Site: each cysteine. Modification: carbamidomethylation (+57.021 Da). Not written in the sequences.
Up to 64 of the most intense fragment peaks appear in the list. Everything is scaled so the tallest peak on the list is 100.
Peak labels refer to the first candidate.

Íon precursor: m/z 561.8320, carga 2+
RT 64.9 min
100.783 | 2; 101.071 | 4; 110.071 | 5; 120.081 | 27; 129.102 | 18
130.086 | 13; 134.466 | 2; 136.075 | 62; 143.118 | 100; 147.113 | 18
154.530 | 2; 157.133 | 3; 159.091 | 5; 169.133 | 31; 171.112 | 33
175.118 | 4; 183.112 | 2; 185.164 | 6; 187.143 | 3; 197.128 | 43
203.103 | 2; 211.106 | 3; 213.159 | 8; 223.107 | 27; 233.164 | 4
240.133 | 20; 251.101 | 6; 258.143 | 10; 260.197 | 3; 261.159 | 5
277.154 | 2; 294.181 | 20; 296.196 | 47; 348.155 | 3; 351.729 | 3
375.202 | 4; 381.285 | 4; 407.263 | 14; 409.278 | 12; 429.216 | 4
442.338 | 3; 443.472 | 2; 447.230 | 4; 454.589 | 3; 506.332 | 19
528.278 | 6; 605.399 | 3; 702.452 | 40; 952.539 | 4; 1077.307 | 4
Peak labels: 143.118 = a2, 136.075 = imm. Y, 296.196 = internal-PVV, 197.128 = internal-PV, 702.452 = y6, 171.112 = b2, 169.133 = internal-PV-CO, 223.107 = internal-SY-CO, 120.081 = imm. F, 294.181 = y2, 240.133 = b3-H2O, 506.332 = y4, 147.113 = y1, 129.102 = y1-H2O, 407.263 = y3, 130.086 = y1-NH3, 409.278 = internal-PVVL, 258.143 = b3, 213.159 = internal-VL, 185.164 = internal-VL-CO, 251.101 = internal-SY, 261.159 = internal-LF, 233.164 = internal-LF-CO, 952.539 = y8, 605.399 = y5, 351.729 = y6^2+, 348.155 = internal-SYP, 277.154 = y2-NH3
First choice: GLSYPVVLFK
Reliability: confident
Close rivals: n/a
Mods: none; Formula: C56H87N11O13; Error: +0.9 ppm; Bond coverage: 8 of 9

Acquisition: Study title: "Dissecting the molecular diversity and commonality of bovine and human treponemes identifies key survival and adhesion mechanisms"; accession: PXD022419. Experimental condition: material: cell pellet. Proteolysis: trypsin. Analysis was carried out on Q Exactive.